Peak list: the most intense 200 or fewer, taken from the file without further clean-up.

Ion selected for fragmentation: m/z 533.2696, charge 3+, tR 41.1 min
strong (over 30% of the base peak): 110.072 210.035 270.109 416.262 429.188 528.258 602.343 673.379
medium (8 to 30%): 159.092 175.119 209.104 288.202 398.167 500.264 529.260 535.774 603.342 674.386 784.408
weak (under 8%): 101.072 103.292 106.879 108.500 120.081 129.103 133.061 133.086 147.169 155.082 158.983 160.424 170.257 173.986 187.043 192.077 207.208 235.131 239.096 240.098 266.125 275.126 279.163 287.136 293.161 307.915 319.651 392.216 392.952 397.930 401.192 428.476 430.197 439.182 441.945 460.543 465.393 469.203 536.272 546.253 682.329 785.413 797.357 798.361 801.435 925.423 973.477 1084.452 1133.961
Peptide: AHGYVPGDQAWQLR (99%)
PTMs: none | Theoretical neutral mass: 1596.7797 Da | Precursor error: +4.5 ppm | Backbone bonds with an ion: 11 of 13 | Protein match: Zinc finger protein 142 (ZNF142, P52746) | Precursor neutral mass: 1596.787 Da | Residues whose order the peaks leave open: A1-H2, P6-G7
Annotated peaks:
175.119,y1+
288.202,y2+
416.262,y3+
602.343,y4+
673.379,y5+
801.435,y6+
535.774,y9++
209.104,b2+
266.125,b3+
429.188,b4+
528.258,b5+
682.329,b7+
797.357,b8+
925.423,b9+
293.161,y4-NH3++
784.408,y6-NH3+
401.192,a4+
500.264,a5+
155.082,internal-PG
270.109,internal-PGD
398.167,internal-PGDQ
469.203,internal-PGDQA
101.072,imm. Q
110.072,imm. H
159.092,imm. W
529.260,b5+ isotope
536.272,y9++ isotope
603.342,y4+ isotope
674.386,y5+ isotope
785.413,y6-NH3+ isotope
798.361,b8+ isotope

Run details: Species of origin: Homo sapiens. Sample conditions: strain: U2OS; material: cells; method: Q Exactive HF; fraction: F4. The protease used was trypsin. Frag. method: HCD.